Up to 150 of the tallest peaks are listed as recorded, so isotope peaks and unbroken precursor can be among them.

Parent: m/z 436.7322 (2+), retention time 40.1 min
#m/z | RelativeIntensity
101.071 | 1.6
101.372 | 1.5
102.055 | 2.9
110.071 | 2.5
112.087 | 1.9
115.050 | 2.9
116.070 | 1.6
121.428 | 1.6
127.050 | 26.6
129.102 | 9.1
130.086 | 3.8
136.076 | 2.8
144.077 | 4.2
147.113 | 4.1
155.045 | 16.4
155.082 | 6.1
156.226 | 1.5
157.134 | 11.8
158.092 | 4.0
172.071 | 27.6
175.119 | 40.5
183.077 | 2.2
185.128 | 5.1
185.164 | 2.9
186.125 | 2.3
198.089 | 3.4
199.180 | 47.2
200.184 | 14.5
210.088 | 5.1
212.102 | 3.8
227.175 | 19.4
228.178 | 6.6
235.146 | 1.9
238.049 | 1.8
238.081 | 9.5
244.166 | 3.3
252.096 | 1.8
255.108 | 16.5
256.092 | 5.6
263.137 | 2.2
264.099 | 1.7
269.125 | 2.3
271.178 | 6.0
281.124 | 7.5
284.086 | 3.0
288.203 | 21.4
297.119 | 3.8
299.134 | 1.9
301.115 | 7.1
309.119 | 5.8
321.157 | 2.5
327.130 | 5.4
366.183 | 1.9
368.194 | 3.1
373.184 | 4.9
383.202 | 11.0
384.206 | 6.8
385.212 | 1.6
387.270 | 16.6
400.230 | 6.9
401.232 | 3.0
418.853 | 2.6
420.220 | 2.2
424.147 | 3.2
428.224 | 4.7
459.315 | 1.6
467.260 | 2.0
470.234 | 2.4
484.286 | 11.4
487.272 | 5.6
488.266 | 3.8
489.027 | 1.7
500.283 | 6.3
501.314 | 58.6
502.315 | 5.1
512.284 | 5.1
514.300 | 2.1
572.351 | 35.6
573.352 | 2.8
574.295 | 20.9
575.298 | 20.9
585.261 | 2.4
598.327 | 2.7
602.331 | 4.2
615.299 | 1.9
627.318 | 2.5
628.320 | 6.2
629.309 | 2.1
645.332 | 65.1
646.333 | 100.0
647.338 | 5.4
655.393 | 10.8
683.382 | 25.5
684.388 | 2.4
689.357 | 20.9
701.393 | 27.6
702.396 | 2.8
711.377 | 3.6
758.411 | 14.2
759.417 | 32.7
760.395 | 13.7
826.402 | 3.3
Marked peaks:
m/z 175.119: y_1
m/z 288.203: y_2
m/z 387.270: y_3
m/z 501.314: y_4
m/z 572.351: y_5
m/z 701.393: y_6
m/z 172.071: b_2
m/z 301.115: b_3
m/z 585.261: b_6
m/z 158.092: y_1-NH3
m/z 271.178: y_2-NH3
m/z 484.286: y_4-NH3
m/z 683.382: y_6-H2O
m/z 155.045: b_2-NH3
m/z 284.086: b_3-NH3
m/z 144.077: a_2
m/z 428.224: p-NH3(2+)
m/z 112.087: immonium R-NH3
m/z 502.315: y_4 iso1
m/z 573.352: y_5 iso1
m/z 684.388: y_6-H2O iso1
m/z 702.396: y_6 iso1
Best hit: GNT[Formyl]ANVLR [low]; else GNT[Formyl]ANVIR [low]
I/L variants: identical fragment masses.

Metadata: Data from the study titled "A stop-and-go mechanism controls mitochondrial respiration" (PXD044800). Origin (species): Saccharomyces cerevisiae. Sample details: material: mitochondria. Enzyme: trypsin. Which instrument? Orbitrap Exploris 480.